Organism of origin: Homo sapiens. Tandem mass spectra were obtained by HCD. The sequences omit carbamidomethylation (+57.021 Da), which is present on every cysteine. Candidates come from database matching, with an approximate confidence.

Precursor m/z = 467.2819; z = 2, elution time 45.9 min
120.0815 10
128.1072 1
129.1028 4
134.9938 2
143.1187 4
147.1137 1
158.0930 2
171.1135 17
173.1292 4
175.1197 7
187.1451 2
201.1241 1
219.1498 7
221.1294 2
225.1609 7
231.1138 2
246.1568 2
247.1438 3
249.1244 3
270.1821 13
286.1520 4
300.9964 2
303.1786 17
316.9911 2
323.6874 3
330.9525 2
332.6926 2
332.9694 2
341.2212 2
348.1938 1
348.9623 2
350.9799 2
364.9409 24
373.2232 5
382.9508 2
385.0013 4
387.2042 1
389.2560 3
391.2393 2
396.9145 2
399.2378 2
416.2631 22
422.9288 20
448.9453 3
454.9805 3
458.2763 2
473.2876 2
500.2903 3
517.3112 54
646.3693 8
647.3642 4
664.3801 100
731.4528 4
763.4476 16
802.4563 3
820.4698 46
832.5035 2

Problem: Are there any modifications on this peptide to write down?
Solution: Modifications to report: none.

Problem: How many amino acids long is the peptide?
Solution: Residues: 9.

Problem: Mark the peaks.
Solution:
| m/z | ion |
|---|---|
| 175.12 | y1 |
| 246.16 | y2 |
| 303.18 | y3 |
| 416.26 | y4 |
| 517.31 | y5 |
| 664.38 | y6 |
| 332.69 | y6^2 |
| 763.45 | y7 |
| 820.47 | y8 |
| 171.11 | b2 |
| 270.18 | b3 |
| 158.09 | y1-NH3 |
| 286.15 | y3-NH3 |
| 646.37 | y6-H2O |
| 323.69 | y6-H2O^2 |
| 373.22 | y7-H2O^2 |
| 802.46 | y8-H2O |
| 399.24 | b4-H2O |
| 500.29 | b5-H2O |
| 143.12 | a2 |
| 458.28 | p-H2O^2 |
| 219.15 | int. VF-CO |
| 221.13 | int. FT-CO |
| 231.11 | int. FT-H2O |
| 247.14 | int. VF |
| 249.12 | int. FT |
| 348.19 | int. VFT |
| 120.08 | F immonium |

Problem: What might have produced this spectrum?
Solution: {"LGVFTLGAR": "99%"}

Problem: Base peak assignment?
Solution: The m/z 664.3801 peak is y6, meaning the last 6 residues (FTLGAR), charge 1+.

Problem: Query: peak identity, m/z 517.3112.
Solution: The annotation at m/z 517.3112 is y5, which stands for the last 5 residues (TLGAR), charge 1+.